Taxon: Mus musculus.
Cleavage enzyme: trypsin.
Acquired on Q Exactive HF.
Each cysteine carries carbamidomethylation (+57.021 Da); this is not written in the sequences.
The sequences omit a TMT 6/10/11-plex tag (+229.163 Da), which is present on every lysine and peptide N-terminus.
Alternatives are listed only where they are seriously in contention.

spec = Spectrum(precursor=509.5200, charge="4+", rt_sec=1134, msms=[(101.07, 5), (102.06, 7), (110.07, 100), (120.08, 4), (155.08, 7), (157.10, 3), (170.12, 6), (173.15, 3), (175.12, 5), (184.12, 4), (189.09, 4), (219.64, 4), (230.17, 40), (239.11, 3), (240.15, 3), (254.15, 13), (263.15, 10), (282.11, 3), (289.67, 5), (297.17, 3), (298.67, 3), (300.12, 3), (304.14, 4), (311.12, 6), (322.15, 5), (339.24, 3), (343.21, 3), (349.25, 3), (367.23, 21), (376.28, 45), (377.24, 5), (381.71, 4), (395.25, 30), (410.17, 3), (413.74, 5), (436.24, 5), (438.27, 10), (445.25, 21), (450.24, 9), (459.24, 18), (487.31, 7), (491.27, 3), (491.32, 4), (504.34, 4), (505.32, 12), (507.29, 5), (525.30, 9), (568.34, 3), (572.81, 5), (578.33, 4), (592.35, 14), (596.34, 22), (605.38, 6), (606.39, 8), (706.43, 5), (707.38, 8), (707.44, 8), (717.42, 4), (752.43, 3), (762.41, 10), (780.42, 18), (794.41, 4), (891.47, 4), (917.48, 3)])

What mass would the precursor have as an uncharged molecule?
Neutral mass = 4 × (m/z − 1.00728) = 2034.051 Da.

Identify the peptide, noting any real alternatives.
#1 HASAPSHVQPSDSEK - 90%

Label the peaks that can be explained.
imm. Q 101.07
imm. E 102.06
imm. H 110.07
b1^2+ 184.12
b2^2+ 219.64
cleaved tag 230.17
b3-18^2+ 254.15
b3^2+ 263.15
internal PSD-18 282.11
b4-18^2+ 289.67
b4^2+ 298.67
internal PSD 300.12
internal PSH-18 304.14
internal PSH 322.15
a1 339.24
b1 367.23
y1 376.28
b6-18^2+ 381.71
b2 438.27
b7-18^2+ 450.24
b7^2+ 459.24
y2-18 487.31
y2 505.32
b3-18 507.29
b3 525.30
a4 568.34
b9^2+ 572.81
b4-18 578.33
y3 592.35
b4 596.34
y4 707.38
a6 752.43
b6-18 762.41
b6 780.42
y5 794.41
y6 891.47
b7 917.48

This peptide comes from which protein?
TBC1 domain family member 4 (Tbc1d4, Q8BYJ6), residues 346 to 360.

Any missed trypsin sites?
There are none.